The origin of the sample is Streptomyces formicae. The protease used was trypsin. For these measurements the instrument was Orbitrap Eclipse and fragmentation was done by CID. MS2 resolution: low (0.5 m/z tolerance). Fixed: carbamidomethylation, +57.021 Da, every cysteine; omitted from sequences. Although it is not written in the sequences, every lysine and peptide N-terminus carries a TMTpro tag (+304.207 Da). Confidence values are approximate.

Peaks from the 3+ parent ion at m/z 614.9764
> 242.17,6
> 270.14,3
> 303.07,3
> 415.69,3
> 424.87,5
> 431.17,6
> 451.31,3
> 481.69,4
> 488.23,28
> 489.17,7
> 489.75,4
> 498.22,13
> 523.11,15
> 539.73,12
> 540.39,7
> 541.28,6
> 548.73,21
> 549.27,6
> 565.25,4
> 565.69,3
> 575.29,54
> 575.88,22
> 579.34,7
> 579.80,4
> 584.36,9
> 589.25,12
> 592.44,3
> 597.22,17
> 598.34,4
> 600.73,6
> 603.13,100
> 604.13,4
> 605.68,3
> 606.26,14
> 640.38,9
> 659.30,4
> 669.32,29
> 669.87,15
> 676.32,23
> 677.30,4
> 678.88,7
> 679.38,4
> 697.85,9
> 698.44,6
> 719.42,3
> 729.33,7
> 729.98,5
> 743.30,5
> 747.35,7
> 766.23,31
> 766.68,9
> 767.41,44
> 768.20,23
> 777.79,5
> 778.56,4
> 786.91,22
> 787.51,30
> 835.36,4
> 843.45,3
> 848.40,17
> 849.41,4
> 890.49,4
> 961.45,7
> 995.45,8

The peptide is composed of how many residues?
14 residues in total.

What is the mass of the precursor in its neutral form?
1841.907 Da, from (m/z − 1.00728) × 3.

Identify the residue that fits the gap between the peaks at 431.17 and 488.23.
Subtraction gives 57.06, which matches the residue mass of glycine (G) (57.02).

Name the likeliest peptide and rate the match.
EVADEFTASTGQQR - firm, 99%

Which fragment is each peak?
y2: 303.07
y3: 431.17
y4: 488.23
y9²⁺: 498.22
b7-H2O²⁺: 539.73
b7²⁺: 548.73
b8-H2O²⁺: 575.29
b8²⁺: 584.36
y5: 589.25
y6-NH3: 659.30
b10-H2O²⁺: 669.32
y6: 676.32
y6 iso1: 677.30
b11-H2O²⁺: 697.85
b4: 719.42
y7-H2O: 729.33
y7: 747.35
y8 or b5: 848.40

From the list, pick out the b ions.
b4, b7 and b8.